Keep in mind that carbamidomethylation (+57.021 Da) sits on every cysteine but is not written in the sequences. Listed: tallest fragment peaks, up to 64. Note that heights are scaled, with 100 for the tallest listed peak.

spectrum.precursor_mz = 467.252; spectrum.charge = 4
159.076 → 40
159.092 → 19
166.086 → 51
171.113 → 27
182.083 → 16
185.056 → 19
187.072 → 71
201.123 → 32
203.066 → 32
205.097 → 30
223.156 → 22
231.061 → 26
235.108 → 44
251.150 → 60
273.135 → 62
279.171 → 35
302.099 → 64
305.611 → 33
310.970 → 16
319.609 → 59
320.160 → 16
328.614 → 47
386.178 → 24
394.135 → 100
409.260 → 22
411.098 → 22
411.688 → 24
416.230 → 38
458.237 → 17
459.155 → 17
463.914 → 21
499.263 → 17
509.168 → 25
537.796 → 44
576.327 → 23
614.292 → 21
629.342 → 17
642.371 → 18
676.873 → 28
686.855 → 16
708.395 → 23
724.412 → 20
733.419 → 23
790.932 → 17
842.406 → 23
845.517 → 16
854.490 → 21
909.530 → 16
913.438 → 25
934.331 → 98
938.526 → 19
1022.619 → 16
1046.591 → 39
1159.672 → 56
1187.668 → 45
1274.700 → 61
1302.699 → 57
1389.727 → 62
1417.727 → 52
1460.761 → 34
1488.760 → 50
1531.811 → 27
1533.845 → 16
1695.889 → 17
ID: VADDLNDRLPKNVHLF
Confidence: good
Also possible: n/a
Formula: C83H132N24O25
Calculated monoisotopic mass: 1864.9795 Da
Intensity explained: 14%
Cleavages seen: 9 of 15
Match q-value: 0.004
Order not shown by the fragments: V1-A2, N6-L9, P10-K11, N12-V13
Identified fragments: 166.086: y1 | 279.171: y2 | 416.230: y3 | 629.342: y5 | 854.490: y7 | 676.873: y11++ | 733.419: y12++ | 790.932: y13++ | 1695.889: y14 | 171.113: b2 | 724.412: y12-H2O++

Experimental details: Sample source (organism): Caenorhabditis elegans. Sample conditions: strain: syp-4::ha(ie29); gfp::cosa-1(meIs8); genotype: HA-tagged SYP-4, GFP-tagged COSA-1; material: meiotic nuclei from germline; time: young adult (48 hours after L1); medium: peptone-enriched nematode growth medium with E. coli OP50; treatment: bait: anti-HA antibody (SYP-4::HA); extract: anti-HA immunoprecipitation, in-gel digestion. The protease here was chymotrypsin.